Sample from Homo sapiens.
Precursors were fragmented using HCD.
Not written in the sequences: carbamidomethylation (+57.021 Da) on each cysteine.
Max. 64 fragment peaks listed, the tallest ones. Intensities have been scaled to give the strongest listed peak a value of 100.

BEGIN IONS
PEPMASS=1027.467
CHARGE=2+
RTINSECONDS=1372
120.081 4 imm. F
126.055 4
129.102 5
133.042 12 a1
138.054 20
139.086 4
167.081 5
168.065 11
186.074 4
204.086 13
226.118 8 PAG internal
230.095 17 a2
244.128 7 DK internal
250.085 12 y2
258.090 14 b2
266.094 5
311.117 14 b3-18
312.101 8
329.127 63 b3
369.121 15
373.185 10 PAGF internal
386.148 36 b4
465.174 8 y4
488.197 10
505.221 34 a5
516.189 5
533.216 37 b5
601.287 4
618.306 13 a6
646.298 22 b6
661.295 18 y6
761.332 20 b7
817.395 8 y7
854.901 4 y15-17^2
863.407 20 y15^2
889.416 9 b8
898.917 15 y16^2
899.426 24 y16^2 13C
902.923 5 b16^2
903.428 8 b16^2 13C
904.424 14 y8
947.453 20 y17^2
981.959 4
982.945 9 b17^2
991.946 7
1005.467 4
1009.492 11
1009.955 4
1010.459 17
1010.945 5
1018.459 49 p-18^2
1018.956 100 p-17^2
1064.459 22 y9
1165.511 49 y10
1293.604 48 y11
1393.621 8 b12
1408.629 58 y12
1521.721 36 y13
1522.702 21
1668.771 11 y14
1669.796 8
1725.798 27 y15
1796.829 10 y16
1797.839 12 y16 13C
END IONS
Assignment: CPAGFIDKTCSRPVTNCA, almost certain, 99%
Modifications: only the fixed ones | Elemental formula: C84H136N26O28S3 | Calculated mass: 2052.9180 Da | Intensity explained: 83% | Bonds covered: 15 of 17 | Organism: Homo sapiens | Precursor neutral mass: 2052.919 Da